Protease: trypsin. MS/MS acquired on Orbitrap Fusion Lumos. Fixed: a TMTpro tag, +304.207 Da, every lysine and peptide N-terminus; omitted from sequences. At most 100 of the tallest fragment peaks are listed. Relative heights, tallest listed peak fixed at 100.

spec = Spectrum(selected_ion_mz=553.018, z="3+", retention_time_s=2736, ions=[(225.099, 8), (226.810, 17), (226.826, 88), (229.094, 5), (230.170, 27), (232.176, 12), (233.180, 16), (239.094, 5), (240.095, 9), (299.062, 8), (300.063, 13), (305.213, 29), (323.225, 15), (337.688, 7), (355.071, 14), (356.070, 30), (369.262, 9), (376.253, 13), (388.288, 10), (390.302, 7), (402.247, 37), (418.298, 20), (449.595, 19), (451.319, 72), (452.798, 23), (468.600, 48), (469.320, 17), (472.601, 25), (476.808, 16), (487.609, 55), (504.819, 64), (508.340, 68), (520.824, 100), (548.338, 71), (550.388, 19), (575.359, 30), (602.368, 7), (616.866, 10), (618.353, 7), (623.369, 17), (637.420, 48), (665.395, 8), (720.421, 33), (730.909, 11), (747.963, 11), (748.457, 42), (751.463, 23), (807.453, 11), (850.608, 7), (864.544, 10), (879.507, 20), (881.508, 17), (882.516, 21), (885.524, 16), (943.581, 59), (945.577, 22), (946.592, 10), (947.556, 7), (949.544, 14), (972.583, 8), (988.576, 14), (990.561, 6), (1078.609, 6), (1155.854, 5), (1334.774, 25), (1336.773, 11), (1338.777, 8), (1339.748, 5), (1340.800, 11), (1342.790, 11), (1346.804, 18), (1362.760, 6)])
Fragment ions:
305.213 intact tag
390.302 a1
418.298 b1
451.319 y1
469.320 b3²⁺
508.340 y2
575.359 b5²⁺
623.369 y3
720.421 y4
807.453 y5
850.608 b2
Match: IKSPN(deam)GK
Conf.: 0.99
Competing matches: none close
Bond coverage: 6 of 6; Neutral mass: 1656.032 Da